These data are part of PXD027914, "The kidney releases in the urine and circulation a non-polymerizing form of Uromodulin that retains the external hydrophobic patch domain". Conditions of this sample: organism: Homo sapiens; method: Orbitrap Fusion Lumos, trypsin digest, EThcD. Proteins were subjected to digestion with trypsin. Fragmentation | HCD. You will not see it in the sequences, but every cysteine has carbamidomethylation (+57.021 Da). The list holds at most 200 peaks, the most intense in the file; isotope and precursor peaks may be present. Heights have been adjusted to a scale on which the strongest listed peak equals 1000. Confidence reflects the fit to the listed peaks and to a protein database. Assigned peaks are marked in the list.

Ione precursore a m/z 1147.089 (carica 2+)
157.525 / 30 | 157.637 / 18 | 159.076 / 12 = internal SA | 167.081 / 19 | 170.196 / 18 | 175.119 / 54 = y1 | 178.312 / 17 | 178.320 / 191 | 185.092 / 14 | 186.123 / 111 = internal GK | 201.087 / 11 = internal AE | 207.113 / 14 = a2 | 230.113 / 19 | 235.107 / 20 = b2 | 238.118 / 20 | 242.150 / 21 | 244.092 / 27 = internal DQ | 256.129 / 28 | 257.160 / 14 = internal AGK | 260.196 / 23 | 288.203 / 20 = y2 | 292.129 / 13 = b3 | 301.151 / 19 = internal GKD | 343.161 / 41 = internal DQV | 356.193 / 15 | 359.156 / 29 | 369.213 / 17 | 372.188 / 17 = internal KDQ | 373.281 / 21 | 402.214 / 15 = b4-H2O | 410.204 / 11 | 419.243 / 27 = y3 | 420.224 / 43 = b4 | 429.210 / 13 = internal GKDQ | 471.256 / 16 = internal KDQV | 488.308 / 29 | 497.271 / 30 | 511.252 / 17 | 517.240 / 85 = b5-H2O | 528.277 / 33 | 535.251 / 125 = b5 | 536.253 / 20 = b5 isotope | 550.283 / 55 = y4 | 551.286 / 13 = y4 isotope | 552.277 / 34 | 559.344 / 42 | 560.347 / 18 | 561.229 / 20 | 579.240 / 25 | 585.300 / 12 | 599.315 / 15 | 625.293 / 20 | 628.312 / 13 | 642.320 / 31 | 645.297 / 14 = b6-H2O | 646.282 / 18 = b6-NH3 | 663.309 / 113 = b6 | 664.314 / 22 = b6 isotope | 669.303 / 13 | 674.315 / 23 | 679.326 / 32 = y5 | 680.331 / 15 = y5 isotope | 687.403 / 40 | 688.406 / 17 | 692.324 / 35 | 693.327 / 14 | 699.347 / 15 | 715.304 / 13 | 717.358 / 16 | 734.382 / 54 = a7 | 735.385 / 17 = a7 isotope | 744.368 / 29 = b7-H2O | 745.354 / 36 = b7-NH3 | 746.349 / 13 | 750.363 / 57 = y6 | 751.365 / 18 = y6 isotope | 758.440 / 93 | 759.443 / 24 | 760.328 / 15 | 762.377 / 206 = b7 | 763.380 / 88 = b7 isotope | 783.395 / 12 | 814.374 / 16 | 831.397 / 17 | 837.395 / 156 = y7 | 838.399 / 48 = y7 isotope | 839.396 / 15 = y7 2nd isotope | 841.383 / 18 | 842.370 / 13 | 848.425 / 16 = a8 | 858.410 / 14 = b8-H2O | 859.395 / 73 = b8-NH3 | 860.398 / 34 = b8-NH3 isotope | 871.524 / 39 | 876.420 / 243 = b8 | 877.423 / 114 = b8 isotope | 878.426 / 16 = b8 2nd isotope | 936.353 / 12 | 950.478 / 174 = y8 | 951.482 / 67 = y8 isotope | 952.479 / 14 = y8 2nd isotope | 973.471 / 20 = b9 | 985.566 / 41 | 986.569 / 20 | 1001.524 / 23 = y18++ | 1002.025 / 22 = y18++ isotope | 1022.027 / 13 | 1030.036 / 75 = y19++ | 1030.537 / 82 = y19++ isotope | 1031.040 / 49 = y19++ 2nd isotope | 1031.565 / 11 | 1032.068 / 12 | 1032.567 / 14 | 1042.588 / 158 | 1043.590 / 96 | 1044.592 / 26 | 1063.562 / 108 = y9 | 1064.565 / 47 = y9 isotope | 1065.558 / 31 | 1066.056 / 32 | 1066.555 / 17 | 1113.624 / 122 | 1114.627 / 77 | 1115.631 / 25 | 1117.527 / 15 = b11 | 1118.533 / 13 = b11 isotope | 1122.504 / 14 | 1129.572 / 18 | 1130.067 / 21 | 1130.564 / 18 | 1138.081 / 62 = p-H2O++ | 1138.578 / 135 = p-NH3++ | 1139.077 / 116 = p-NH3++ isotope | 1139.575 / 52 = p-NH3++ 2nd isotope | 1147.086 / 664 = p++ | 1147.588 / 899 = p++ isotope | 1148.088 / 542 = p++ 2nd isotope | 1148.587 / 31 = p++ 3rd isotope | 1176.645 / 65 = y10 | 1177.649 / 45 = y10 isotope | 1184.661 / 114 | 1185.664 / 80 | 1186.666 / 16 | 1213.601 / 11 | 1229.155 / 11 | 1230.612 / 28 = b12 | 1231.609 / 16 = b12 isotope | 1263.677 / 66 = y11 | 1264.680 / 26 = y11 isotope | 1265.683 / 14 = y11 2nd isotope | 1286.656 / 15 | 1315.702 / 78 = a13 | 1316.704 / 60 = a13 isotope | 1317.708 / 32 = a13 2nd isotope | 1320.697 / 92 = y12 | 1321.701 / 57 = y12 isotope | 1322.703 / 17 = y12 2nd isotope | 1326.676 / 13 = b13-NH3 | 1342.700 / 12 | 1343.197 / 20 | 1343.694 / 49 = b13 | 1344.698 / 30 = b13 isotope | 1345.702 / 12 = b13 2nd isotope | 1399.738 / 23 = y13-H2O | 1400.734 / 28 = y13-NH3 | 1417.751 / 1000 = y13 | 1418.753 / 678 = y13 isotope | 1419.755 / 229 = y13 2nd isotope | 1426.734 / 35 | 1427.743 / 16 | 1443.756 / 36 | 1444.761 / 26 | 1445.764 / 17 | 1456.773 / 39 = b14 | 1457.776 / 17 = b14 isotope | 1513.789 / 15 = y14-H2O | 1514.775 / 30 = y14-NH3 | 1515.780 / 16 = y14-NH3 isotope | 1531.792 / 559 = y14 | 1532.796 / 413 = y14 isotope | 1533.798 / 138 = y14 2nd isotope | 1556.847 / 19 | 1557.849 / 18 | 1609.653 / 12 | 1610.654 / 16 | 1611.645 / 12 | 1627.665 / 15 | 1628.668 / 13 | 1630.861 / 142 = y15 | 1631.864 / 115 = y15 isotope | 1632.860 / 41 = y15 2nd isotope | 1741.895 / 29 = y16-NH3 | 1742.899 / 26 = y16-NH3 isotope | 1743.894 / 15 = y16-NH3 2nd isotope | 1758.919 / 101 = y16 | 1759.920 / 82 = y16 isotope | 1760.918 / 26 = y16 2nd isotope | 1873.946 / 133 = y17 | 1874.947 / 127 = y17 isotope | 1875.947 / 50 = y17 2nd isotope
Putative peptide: YAGKDQVNPGSLILSAEMMLR
How sure: 0.99
Other possibilities: none
PTMs: none; Calculated monoisotopic mass: 2292.1606 Da; Cleavages seen: 19 of 20; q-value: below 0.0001; Neutral mass: 2292.163 Da; Order not fixed by the main ion series: Y1-A2